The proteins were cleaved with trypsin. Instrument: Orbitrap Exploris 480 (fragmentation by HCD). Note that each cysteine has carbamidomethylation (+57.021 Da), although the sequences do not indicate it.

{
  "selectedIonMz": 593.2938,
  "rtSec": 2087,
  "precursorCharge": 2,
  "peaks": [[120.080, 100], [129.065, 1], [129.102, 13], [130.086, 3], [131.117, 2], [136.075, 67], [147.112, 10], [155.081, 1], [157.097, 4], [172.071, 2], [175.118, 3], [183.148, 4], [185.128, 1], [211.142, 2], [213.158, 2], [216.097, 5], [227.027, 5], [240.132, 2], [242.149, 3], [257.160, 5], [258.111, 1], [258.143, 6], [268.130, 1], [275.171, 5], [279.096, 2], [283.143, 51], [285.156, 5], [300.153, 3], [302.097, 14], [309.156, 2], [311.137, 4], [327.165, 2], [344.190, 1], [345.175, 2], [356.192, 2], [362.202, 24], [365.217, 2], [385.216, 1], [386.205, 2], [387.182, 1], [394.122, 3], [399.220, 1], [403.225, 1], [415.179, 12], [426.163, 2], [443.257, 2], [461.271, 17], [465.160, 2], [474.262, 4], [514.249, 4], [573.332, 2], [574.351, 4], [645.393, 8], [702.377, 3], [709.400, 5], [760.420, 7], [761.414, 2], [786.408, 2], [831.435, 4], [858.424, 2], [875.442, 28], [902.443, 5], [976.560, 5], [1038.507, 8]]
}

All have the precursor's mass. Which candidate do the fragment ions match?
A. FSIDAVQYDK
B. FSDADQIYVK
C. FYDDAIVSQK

FYDDAIVSQK (C). Per candidate, the matched b and y ions number 2 for A, 2 for B and 11 for C.

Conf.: confident, 99%
Labelled peaks: [(147.112, "y1"), (275.171, "y2"), (362.202, "y3"), (461.271, "y4"), (574.351, "y5"), (645.393, "y6"), (760.420, "y7"), (875.442, "y8"), (1038.507, "y9"), (311.137, "b2"), (426.163, "b3"), (129.102, "y1-H2O"), (130.086, "y1-NH3"), (257.160, "y2-H2O"), (258.143, "y2-NH3"), (344.190, "y3-H2O"), (345.175, "y3-NH3"), (443.257, "y4-H2O"), (858.424, "y8-NH3"), (283.143, "a2"), (185.128, "internal-AI"), (213.158, "internal-IV"), (216.097, "internal-SQ"), (279.096, "internal-YD"), (300.153, "internal-DAI"), (302.097, "internal-DDA"), (394.122, "internal-YDD"), (399.220, "internal-DAIV"), (415.179, "internal-DDAI"), (465.160, "internal-YDDA"), (120.080, "imm F"), (136.075, "imm Y")]